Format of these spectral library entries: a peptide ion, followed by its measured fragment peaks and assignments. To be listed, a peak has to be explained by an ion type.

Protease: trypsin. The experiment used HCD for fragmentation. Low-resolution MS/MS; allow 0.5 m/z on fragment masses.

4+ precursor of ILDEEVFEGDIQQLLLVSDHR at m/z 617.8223
175.12 18 y1
199.18 29 a2
227.21 14 b2
312.18 100 y2
342.25 15 b3
514.31 38 y4
515.24 14 y4 M+1
600.30 33 b5
613.36 46 y5
614.34 18 y5 M+1
726.50 58 y6
727.50 20 y6 M+1
839.61 55 y7
840.65 32 y7 M+1
952.70 45 y8
953.68 26 y8 M+1
1080.77 35 y9
1081.81 15 y9 M+1
1208.76 13 y10
Conf.: 0.99

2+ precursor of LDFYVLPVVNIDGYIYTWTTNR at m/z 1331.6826
376.26 55 b3
491.22 13 y4
511.34 20 a4
539.22 22 b4
610.42 26 a5
638.35 19 b5
677.40 14 y5
778.37 14 y6
941.57 23 y7
1054.64 21 y8
1274.75 55 y10
1275.83 42 y10 M+1
1389.83 22 y11
1390.85 18 y11 M+1
1502.81 11 y12
1616.98 33 y13
1617.95 28 y13 M+1
1716.00 12 y14
1912.12 86 y16
1913.15 100 y16 M+1
Conf.: 0.99

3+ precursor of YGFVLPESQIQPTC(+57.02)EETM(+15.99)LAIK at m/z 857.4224
147.16 32 y1
221.08 28 b2
260.20 21 y2
331.29 38 y3
368.21 100 b3
369.18 26 b3 M+1
439.28 38 a4
467.29 35 b4
552.36 33 a5
580.45 33 b5
821.56 25 y7
950.54 27 y8
1110.65 20 y9
1308.78 49 y11
1309.72 34 y11 M+1
Conf.: 0.99